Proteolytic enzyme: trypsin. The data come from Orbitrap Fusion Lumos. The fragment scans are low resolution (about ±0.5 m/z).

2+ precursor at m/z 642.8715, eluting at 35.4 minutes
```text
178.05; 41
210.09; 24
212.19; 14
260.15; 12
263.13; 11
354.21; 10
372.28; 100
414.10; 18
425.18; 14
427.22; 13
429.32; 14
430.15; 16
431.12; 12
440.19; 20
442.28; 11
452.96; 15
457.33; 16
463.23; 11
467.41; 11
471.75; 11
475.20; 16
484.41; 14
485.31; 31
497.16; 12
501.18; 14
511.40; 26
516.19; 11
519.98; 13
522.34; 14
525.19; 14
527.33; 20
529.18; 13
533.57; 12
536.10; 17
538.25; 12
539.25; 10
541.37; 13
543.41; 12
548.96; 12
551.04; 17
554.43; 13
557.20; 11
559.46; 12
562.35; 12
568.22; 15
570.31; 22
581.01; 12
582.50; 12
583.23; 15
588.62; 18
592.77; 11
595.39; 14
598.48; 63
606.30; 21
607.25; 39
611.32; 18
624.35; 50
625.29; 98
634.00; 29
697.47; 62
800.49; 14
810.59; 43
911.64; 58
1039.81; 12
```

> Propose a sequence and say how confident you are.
{"GGMQTLVLLPAGK": "99%"}

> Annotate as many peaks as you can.
y4-H2O	354.21
y4	372.28
b5	475.20
y5	485.31
b6-H2O	570.31
y6	598.48
precursor-H2O++	634.00
y7	697.47
b8	800.49
y8	810.59
y9	911.64
y10	1039.81

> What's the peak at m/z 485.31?
The identity of the m/z 485.31 peak is y5: the last 5 residues (LPAGK), charge 1+.

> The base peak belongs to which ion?
Peak m/z 372.28 -> y4: the last 4 residues (PAGK), charge 1+.

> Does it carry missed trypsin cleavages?
Missed sites: 0.

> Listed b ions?
b5 and b8.